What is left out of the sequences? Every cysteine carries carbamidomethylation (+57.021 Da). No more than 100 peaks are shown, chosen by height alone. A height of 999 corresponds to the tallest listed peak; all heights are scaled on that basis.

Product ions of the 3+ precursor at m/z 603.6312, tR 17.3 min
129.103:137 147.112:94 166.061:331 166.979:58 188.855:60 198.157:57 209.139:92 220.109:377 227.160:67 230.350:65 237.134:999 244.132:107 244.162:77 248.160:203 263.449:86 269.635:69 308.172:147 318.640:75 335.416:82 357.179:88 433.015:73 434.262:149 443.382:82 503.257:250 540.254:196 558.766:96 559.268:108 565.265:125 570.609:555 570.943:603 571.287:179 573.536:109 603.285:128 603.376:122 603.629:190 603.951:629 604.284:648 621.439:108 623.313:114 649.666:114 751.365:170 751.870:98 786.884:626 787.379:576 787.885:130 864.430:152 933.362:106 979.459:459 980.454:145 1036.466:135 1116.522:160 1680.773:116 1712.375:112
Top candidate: VHAAADKHN(+0.98)SVEDSVTK
ID confidence: 0.99
Lower-ranked matches: none close
Mods: deamidation on N9; Calculated monoisotopic mass: 1807.8701 Da; Precursor error: +0.9 ppm; Explained intensity: 56%; Cleavages seen: 10 of 16; Source protein: Cyclin-T1 (CCNT1, O60563); Species: Homo sapiens; Precursor neutral mass: 1807.872 Da
Annotation: 147.11 -> y(1) | 248.16 -> y(2) | 434.26 -> y(4) | 864.43 -> y(8) | 979.46 -> y(9) | 1116.52 -> y(10) | 558.77 -> y(10)(2+) | 751.37 -> y(14)(2+) | 786.88 -> y(15)(2+) | 570.61 -> y(16)(3+) | 237.13 -> b(2) | 308.17 -> b(3) | 565.27 -> b(6) | 129.10 -> y(1)-H2O | 209.14 -> a(2) | 603.63 -> prec(3+) | 559.27 -> y(10)(2+) 13C | 570.94 -> y(16)(3+) 13C | 751.87 -> y(14)(2+) 13C | 787.38 -> y(15)(2+) 13C | 787.89 -> y(15)(2+) 13C2 | 980.45 -> y(9) 13C

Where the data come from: The origin of the sample is Homo sapiens. Proteins were cut into peptides with trypsin. Fragmented by HCD.